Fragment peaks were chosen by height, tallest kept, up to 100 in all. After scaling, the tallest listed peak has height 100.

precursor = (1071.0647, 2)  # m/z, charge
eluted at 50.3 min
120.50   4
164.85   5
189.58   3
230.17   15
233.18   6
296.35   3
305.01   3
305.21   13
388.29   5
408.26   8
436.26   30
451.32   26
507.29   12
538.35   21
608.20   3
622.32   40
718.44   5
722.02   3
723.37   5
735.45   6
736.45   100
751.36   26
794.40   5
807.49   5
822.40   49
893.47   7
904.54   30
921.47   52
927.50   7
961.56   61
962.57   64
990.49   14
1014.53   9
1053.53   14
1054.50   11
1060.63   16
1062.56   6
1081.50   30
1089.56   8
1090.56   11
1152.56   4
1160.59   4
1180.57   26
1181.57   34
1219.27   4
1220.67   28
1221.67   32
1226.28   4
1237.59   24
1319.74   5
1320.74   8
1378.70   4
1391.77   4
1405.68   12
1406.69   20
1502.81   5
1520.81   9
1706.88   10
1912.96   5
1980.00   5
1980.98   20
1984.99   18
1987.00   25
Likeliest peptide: [TMTpro]-MADEAVC[Carbamidomethyl]VGPAPTSK[TMTpro]
Certainty: 0.99
Chemical formula: C79[13C]14H155N19[15N]4O29S2 | Precursor mass error: -0.2 ppm | Bonds covered: 13 of 14 | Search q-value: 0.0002 | Protein's organism: Mus musculus | Measured neutral mass: 2140.115 Da | Order not shown by the fragments: P12-T13
Matched peaks: 305.21 intact tag; 408.26 a1; 436.26 b1; 451.32 y1; 507.29 b2; 538.35 y2; 622.32 b3; 718.44 y4-H2O; 723.37 a4; 736.45 y4; 751.36 b4; 794.40 a5; 807.49 y5; 822.40 b5; 893.47 a6; 904.54 y6; 921.47 b6; 961.56 y7; 962.57 y7 M+1; 1060.63 y8; 1081.50 b7; 1152.56 a8; 1180.57 b8; 1181.57 b8 M+1; 1220.67 y9; 1221.67 y9 M+1; 1237.59 b9; 1319.74 y10; 1320.74 y10 M+1; 1405.68 b11

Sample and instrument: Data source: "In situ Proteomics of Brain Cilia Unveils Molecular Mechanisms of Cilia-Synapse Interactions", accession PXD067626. Organism(s): Mus musculus. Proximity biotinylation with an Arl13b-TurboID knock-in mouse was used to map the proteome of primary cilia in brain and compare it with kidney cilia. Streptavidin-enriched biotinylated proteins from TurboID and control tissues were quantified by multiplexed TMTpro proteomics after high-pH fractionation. The sample: extract: streptavidin-enriched biotinylated proteins; fraction: fraction 6. Enzyme: trypsin. Fragmentation was done with HCD.